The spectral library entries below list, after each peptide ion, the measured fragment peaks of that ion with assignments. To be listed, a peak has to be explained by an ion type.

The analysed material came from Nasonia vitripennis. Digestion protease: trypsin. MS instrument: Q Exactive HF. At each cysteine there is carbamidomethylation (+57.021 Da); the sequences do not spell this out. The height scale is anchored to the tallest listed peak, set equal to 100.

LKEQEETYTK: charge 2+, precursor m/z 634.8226
1. [101.07,5] immonium Q
2. [129.10,100] y1-H2O
3. [130.09,4] y1-NH3
4. [136.08,3] immonium Y
5. [147.11,17] y1
6. [242.19,12] b2
7. [248.16,10] y2
8. [371.23,4] b3
9. [411.22,3] y3
10. [512.27,5] y4
11. [578.28,25] y9 2+
12. [770.36,5] y6
13. [898.41,5] y7
14. [1009.45,12] y8-H2O
15. [1027.45,31] y8
Certainty: 0.99

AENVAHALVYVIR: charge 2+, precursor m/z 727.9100
1. [102.06,17] immonium E
2. [110.07,48] immonium H
3. [136.08,67] immonium Y
4. [171.11,12] internal VA
5. [173.09,19] a2
6. [175.12,58] y1
7. [186.12,55] internal NV-CO
8. [201.09,36] b2
9. [209.10,18] internal AH
10. [214.12,26] internal NV
11. [288.20,12] y2
12. [315.13,70] b3
13. [386.21,28] a4
14. [414.20,33] b4
15. [485.24,14] b5
16. [485.80,39] y8 2+
17. [521.31,12] y9 2+
18. [550.33,22] y4
19. [594.30,17] a6
20. [622.29,27] b6
21. [627.87,27] y11 2+
22. [649.41,20] y5
23. [693.33,23] b7
24. [719.38,14] prec-NH3 2+
25. [762.49,52] y6
26. [833.53,76] y7
27. [905.49,12] b9
28. [970.58,100] y8
29. [1041.63,78] y9
Certainty: 0.99

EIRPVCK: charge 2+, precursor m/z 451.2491
1. [70.07,13] immonium P
2. [72.08,29] immonium V
3. [84.08,44] immonium K-NH3
4. [86.10,39] immonium L/I
5. [101.11,2] immonium K
6. [102.06,5] a1
7. [129.10,100] y1-H2O
8. [130.09,33] y1-NH3
9. [133.04,33] immonium C(cam)
10. [147.11,61] y1
11. [197.13,6] internal PV
12. [215.14,18] a2
13. [240.13,11] b4-NH3 2+
14. [289.13,6] y2-H2O
15. [290.12,6] y2-NH3
16. [307.14,23] y2
17. [381.22,5] b3-H2O
18. [386.73,30] y6 2+
19. [399.23,12] b3
20. [442.24,47] prec-H2O 2+
21. [503.26,10] y4
22. [567.36,13] a5
23. [577.35,21] b5-H2O
24. [595.36,25] b5
25. [737.38,2] b6-H2O
Certainty: 0.99

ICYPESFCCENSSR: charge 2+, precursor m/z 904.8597
1. [136.08,37] immonium Y
2. [175.12,2] y1
3. [199.11,4] internal PE-CO
4. [227.10,8] internal PE
5. [233.13,2] internal YP-CO
6. [246.13,11] a2
7. [261.12,3] internal YP
8. [262.15,2] y2
9. [274.12,67] b2
10. [296.10,9] internal CY-CO
11. [314.13,5] internal PES
12. [324.10,4] internal CY
13. [349.18,3] y3
14. [390.17,3] internal YPE
15. [437.18,9] b3
16. [463.23,6] y4
17. [592.26,2] y5
18. [677.75,4] y11-H2O 2+
19. [678.26,5] y11-NH3 2+
20. [686.76,32] y11 2+
21. [752.30,8] y6
22. [759.79,2] y12-NH3 2+
23. [768.30,18] y12 2+
24. [768.80,18] y12 2+ 13C
25. [912.33,16] y7
26. [1059.40,14] y8
27. [1146.43,27] y9
28. [1257.47,2] y10-H2O
29. [1275.47,11] y10
30. [1354.51,3] y11-H2O
31. [1355.50,6] y11-NH3
32. [1372.52,100] y11
33. [1535.59,27] y12
Certainty: 0.99